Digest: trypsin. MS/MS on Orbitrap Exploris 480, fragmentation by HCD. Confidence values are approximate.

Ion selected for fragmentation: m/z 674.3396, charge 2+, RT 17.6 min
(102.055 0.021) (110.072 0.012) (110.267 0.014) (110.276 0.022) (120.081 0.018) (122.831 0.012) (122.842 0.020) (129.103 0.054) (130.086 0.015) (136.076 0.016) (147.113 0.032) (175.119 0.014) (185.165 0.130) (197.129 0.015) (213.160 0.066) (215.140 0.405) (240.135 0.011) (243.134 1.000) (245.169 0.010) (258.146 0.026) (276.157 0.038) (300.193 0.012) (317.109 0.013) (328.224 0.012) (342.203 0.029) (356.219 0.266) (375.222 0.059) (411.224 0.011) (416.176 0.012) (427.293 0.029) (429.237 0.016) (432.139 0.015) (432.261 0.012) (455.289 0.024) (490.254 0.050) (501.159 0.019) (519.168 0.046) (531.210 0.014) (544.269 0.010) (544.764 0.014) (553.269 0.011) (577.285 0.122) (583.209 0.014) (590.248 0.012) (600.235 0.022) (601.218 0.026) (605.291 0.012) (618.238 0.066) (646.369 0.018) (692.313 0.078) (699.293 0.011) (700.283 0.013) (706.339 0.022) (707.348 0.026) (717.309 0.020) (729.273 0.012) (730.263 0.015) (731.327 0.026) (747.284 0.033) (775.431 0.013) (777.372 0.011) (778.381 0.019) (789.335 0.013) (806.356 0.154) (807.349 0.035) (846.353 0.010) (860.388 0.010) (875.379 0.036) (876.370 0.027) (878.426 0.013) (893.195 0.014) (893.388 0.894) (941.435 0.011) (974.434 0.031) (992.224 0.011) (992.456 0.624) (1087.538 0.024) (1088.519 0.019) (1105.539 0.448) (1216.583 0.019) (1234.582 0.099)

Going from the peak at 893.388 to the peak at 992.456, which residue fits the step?
For a gap of 99.068, the match is valine (V), with residue mass 99.068.

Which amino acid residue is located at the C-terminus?
That is lysine (K).

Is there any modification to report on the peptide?
No modifications to list.

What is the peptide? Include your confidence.
1. IEIVSNDSDVEK 0.99

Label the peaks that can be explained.
102.055 is imm E, 129.103 is y1-H2O, 130.086 is y1-NH3, 147.113 is y1, 185.165 is int(IV-CO), 213.160 is int(IV), 215.140 is a2, 243.134 is b2, 258.146 is y2-H2O, 276.157 is y2, 300.193 is int(IVS), 317.109 is int(SND), 328.224 is a3, 342.203 is int(EIV), 356.219 is b3, 375.222 is y3, 416.176 is int(VSND), 427.293 is a4, 429.237 is int(EIVS), 432.139 is int(NDSD), 455.289 is b4, 490.254 is y4, 544.269 is y10-H2O(2+), 544.764 is y10-NH3(2+), 553.269 is y10(2+), 577.285 is y5, 692.313 is y6, 789.335 is y7-NH3, 806.356 is y7, 875.379 is y8-H2O, 893.388 is y8, 992.456 is y9, 1087.538 is y10-H2O, 1088.519 is y10-NH3, 1105.539 is y10, 1216.583 is y11-H2O, 1234.582 is y11
Likely co-fragmented peptide: DDFKKVDYETATEETAR, charge 3, m/z 673.32; its peaks: 175.119 is y1, 605.291 is y5, 706.339 is y6, 777.372 is y7, 878.426 is y8